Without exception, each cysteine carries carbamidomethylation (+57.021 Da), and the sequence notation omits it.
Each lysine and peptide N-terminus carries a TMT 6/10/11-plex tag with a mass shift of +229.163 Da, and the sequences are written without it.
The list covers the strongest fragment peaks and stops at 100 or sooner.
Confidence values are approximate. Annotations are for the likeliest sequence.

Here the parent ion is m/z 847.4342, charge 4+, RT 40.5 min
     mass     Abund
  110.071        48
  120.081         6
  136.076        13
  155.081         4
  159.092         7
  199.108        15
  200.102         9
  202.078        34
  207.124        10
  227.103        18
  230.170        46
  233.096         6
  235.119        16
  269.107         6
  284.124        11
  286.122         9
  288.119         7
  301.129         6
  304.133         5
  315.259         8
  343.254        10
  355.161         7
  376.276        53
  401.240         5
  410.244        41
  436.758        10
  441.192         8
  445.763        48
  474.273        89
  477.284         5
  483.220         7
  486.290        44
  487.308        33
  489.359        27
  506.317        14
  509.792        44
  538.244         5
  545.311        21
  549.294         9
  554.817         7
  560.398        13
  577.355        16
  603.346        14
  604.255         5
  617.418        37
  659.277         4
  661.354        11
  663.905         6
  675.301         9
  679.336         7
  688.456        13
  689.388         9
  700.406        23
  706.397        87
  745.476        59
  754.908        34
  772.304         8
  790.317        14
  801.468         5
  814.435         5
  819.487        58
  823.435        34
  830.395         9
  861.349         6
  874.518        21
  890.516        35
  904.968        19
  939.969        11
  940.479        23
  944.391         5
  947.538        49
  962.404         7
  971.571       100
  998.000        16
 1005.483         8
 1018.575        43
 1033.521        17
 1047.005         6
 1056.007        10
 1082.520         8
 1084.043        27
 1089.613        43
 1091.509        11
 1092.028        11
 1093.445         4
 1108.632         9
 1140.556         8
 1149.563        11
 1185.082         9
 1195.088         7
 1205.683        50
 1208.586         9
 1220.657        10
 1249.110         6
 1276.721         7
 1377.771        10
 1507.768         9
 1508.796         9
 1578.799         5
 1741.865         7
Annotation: y1 376.276; y2 489.359; y3 560.398; y4 617.418; y5 688.456; y6 745.476; y7 874.518; y8 971.571; y8^2+ 486.290; y9 1108.632; y9^2+ 554.817; y10 1205.683; y10^2+ 603.346; y11 1276.721; y12 1377.771; y12^2+ 689.388; y13 1508.796; y13^2+ 754.908; y14^2+ 823.435; y14^3+ 549.294; y15^2+ 904.968; y16^2+ 940.479; y17^2+ 998.000; y18^2+ 1033.521; y19^2+ 1084.043; y20^2+ 1149.563; y21^2+ 1185.082; y23^2+ 1249.110; b1 343.254; b2 506.317; b3 577.355; b4 706.397; b5 819.487; b6 890.516; b7 947.538; b8 1018.575; b9 1089.613; b10 1220.657; b13 1507.768; b14 1578.799; b15 1741.865; b16^2+ 939.969; b17^2+ 1005.483; b18^2+ 1056.007; b21^2+ 1208.586; y8-18^2+ 477.284; y14-18^2+ 814.435; y20-18^2+ 1140.556; b5-18 801.468; b18-18^2+ 1047.005; b19-18^2+ 1082.520; a1 315.259; internal-PE-28 199.108; internal-AGA 200.102; internal-PH-28 207.124; internal-PE 227.103; internal-MT 233.096; internal-PH 235.119; internal-HM 269.107; internal-PEG 284.124; internal-AMT-18 286.122; internal-TAD 288.119; internal-YH 301.129; internal-AMT 304.133; internal-PEGA 355.161; internal-HMTA 441.192; internal-PEGAGA 483.220; imm H 110.071; imm Y 136.076; whole tag 230.170
Top hit: IYAELAGAAMTADAYHMTAPHPEGAGAIK
Certainty: 0.99
Mods: only the fixed ones | Error: -3.8 ppm | Cleavages seen: 28 of 28 | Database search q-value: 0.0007 | From protein: 3-oxoacyl-[acyl-carrier-protein] synthase 2 (fabF, A0A411DRI8)

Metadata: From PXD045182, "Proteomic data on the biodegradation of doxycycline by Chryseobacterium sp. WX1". Species of origin: Chryseobacterium sp. P567. The sample: strain: WX1; material: cells; time: 24 h; medium: doxycycline degradation medium. The proteins had been digested by trypsin. Instrument = Orbitrap Exploris 480; fragmentation = HCD.